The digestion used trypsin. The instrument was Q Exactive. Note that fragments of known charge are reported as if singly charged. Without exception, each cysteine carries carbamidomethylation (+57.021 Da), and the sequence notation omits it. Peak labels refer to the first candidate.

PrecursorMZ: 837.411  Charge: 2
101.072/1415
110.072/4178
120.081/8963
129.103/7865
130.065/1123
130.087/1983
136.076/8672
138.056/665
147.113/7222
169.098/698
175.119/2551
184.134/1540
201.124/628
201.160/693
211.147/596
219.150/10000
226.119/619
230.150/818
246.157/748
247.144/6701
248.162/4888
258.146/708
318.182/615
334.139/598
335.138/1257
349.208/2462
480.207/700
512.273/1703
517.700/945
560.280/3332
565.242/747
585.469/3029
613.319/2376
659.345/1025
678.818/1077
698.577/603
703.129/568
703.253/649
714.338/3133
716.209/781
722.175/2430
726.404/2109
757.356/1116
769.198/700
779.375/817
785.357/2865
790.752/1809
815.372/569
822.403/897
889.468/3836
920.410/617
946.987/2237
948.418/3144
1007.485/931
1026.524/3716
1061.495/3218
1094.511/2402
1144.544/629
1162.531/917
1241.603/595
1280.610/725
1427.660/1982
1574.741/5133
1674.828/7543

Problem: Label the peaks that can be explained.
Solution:
y1 +K 147.113
y2 +T 248.162
y3 +T 349.208
y4 +Y 512.273
y5 +T 613.319
y6 +I 726.404
y7 +Y 889.468
y8 +H 1026.524
y10 +SQ 1241.603
y11^2+ +D 678.818
y12 +A 1427.660
y12^2+ 714.338
y13 +F 1574.741
b2 +VF 247.144
b3 +A 318.182
b7 785.357
b8 +Y 948.418
b9 +I 1061.495
b10 +T 1162.531
y1-H2O 129.103
y1-NH3 130.087
y2-H2O 230.150
y13-NH3^2+ 779.375
b10-H2O 1144.544
a2 219.150
int. FAD 334.139
Q immonium 101.072
H immonium 110.072
F immonium 120.081
Y immonium 136.076

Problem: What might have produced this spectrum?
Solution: VFADSQHYITYTTK
Reliability: very high, 99%
Not ruled out: nothing close

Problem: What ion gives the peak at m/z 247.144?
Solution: m/z 247.144 corresponds to b2, i.e. the first 2 residues (VF), charge 1+.

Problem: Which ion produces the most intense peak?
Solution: That's a2 at m/z 219.150, in other words the first 2 residues (VF), charge 1+, minus CO.